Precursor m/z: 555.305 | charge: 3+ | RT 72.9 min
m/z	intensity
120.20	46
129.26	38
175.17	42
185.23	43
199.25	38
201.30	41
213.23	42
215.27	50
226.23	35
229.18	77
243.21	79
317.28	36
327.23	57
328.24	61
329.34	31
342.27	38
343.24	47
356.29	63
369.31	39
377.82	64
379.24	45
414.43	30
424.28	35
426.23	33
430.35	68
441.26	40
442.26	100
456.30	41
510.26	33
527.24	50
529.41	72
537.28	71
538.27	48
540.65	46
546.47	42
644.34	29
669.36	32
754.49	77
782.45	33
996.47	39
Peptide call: LELIDPNDPQVIAAR [99%]
PTMs: none
Theoretical neutral mass: 1662.8941 Da
Intensity explained: 32%
Cleavages seen: 7 of 14
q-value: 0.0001
Observed mass: 1662.893 Da
Residues the ladder does not order: L1-E2, I4-D8, P9-Q10
Fragment ions: 175.17: y1, 215.27: a2, 243.21: b2, 317.28: y3, 328.24: a3, 356.29: b3, 377.82: y7^2+, 430.35: y4, 529.41: y5, 754.49: y7

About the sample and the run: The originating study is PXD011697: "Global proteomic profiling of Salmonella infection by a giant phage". Sample organism: Salmonella phage SPN3US. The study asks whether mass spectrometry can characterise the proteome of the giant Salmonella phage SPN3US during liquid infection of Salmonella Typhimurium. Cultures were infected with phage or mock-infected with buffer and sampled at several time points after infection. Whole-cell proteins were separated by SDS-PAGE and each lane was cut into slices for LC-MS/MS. Experimental condition: material: cells; medium: M9CA medium with glucose. The enzyme used for digestion was trypsin. Run on Orbitrap Fusion Lumos. Low-resolution MS/MS; allow 0.5 m/z on fragment masses.